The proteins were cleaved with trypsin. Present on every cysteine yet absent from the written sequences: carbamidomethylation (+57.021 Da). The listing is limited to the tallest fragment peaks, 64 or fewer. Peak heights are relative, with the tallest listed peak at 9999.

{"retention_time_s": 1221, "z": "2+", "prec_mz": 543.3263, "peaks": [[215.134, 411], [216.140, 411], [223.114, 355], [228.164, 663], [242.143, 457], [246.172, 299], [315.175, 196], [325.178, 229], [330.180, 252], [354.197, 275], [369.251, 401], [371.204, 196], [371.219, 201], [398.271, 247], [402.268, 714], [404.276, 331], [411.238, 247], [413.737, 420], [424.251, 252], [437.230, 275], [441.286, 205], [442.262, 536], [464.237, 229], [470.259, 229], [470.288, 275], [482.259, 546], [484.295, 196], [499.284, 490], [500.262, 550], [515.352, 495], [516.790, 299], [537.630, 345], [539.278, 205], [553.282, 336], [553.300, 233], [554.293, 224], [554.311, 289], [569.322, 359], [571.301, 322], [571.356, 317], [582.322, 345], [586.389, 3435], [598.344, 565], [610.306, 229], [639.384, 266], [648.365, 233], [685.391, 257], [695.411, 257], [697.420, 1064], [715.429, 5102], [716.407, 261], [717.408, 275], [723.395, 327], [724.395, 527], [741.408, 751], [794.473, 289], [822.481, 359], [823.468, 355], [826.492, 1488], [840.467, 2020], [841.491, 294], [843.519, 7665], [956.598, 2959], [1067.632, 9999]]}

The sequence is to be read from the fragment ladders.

In neutral form, the 2+ precursor at m/z 543.3263 has a mass of 1084.638 Da.

y series (read from the C-terminus; start 19.018, water plus a proton):
y 402.268: +383.250 = an unread stretch
y 515.352: +113.084 = L/I
y 586.389: +71.037 = A
y 715.429: +129.040 = E
y 843.519: +128.090 = K
y 956.598: +113.079 = L/I
Beyond the last y ion, up to the whole peptide (MH+): 129.05 = E

b ladder (N-terminus first), start = proton (1.007):
b 371.219: +370.212 = an unread stretch
b 500.262: +129.043 = E
b 571.301: +71.039 = A
b 741.408: +170.107 = a gap (could be A + V, or G + L/I, in either order)
b 840.467: +99.059 = V
Whole peptide (MH+, less water) minus the last b ion: 227.17 = a gap (could be K + V, in either order)

Given the precursor mass, the b ion at 741.408 and the y ion at 402.268 break bonds that are 57.02 apart: G

The steps fix ELKEALGV[227.17], where a mass stands for residues that they leave open. Any L could be I.

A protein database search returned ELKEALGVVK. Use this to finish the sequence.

227.17 = VK (calculated 227.163)
The whole peptide comes to 1084.649 Da, against 1084.638 measured.

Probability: 99%
Peak assignments: 843.519 y8 | 715.429 y7 | 586.389 y6 | 956.598 y9 | 840.467 b8 | 826.492 y8-NH3 | 697.420 y7-H2O | 741.408 b7 | 402.268 y4 | 500.262 b4 | 482.259 b4-H2O | 442.262 int. LKEA | 724.395 b7-NH3 | 515.352 y5 | 215.134 a2 | 822.481 b8-H2O | 823.468 b8-NH3 | 723.395 b7-H2O | 571.301 b5 | 354.197 b3-NH3 | 470.288 b9^2+ | 553.300 b5-H2O | 554.293 b5-NH3 | 371.219 b3 | 371.204 b7^2+